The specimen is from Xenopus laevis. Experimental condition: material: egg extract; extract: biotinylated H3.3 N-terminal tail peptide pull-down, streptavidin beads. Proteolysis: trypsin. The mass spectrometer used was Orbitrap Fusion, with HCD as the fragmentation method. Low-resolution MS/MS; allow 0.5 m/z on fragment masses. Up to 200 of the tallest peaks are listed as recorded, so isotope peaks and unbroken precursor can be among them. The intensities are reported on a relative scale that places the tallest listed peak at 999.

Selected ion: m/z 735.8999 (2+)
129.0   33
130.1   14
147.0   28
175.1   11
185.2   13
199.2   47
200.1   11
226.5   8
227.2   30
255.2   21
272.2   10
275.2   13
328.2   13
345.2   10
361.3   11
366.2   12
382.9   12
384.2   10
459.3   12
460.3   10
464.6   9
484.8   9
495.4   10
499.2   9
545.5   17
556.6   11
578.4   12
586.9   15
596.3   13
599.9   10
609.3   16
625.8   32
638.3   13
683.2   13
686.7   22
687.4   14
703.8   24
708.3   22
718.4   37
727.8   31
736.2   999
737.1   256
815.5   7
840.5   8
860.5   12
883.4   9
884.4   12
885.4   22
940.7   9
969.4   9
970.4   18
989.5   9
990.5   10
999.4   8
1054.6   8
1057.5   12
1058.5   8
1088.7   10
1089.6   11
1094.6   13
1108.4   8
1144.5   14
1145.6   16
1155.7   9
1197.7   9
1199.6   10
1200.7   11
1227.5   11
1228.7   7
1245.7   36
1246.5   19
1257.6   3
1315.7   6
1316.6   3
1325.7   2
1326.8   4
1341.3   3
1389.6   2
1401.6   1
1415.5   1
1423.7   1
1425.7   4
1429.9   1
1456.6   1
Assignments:
  175.1 y1+ +R
  272.2 y2+ +P
  545.5 y5+ +SVS
  860.5 y8+ +EGE
  989.5 y9+ +E
  495.4 y9++
  1088.7 y10+ +V
  227.2 b2+ +LI
  1199.6 b11+
  1094.6 b10-H2O+
  199.2 a2+
  727.8 precursor-NH3++
Top candidate: LIRVEEGESVSPR
Est. probability: 99%
Not ruled out: n/a
Formula: C62H107N19O22 | Theoretical neutral mass: 1469.7838 Da | Matched intensity: 9% | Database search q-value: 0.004 | Observed mass: 1469.785 Da | Residues the ladder does not order: E6-E8, S9-S11